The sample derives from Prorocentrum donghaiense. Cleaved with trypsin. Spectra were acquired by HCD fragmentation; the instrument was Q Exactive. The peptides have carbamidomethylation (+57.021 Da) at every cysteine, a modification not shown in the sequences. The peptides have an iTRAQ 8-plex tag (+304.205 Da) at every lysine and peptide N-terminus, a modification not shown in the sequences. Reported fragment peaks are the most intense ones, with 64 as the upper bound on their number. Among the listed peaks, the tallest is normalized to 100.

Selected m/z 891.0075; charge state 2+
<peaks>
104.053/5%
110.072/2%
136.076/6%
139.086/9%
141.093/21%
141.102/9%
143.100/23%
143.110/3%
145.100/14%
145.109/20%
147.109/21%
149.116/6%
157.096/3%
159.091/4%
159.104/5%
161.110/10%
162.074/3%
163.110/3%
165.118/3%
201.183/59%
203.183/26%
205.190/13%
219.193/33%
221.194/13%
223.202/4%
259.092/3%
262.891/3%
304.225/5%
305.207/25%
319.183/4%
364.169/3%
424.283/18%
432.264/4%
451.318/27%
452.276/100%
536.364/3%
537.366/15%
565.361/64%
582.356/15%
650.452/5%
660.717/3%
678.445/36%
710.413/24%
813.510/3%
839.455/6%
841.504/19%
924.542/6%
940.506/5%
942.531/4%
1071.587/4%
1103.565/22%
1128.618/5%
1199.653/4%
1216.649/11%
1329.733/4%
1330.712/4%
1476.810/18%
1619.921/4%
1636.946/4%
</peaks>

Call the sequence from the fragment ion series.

Taking the precursor at m/z 891.0075 with its charge of 2+, we get a neutral mass of 1780.000 Da.

In the y series, reading runs from the C-terminus and begins at water plus a proton (19.018):
y1 451.318: +432.300 = K(+304.21)
y2 582.356: +131.038 = M
y 710.413: +128.057 = a gap that fits Q, or A + G (order open)
y 839.455: +129.042 = E
y 940.506: +101.051 = T
y 1103.565: +163.059 = Y
y 1216.649: +113.084 = L/I
y 1329.733: +113.084 = L/I
Subtract the last y ion from the whole peptide (MH+): 451.27 = F with the terminal +304.21

b-ion ladder, read starting at the N-terminus, from a single proton (1.007):
b1 452.276: +451.269 = F with the terminal +304.21
b2 565.361: +113.085 = L/I
b3 678.445: +113.084 = L/I
b4 841.504: +163.059 = Y
b6 1071.587: +230.083 = a gap that fits E + T (order open)
b7 1128.618: +57.031 = G
b8 1199.653: +71.035 = A
Remaining mass between the last b ion and MH+ - H2O: 563.34 = a gap that fits K(+304.21) + M (order open)

Matched peptide: FLIYTEGAMK. Calculated mass: 1780.005 Da. The steps do not tell L from I, so the letters chosen there are not shown by the ladders.

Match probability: 99%
Peak identities:
451.318  y1
582.356  y2
710.413  y4
839.455  y5
940.506  y6
1103.565  y7
1216.649  y8
1329.733  y9
452.276  b1
565.361  b2
678.445  b3
841.504  b4
1071.587  b6
1128.618  b7
1199.653  b8
924.542  b5-18
424.283  a1
537.366  a2
650.452  a3
813.510  a4
104.053  imm(M)
136.076  imm(Y)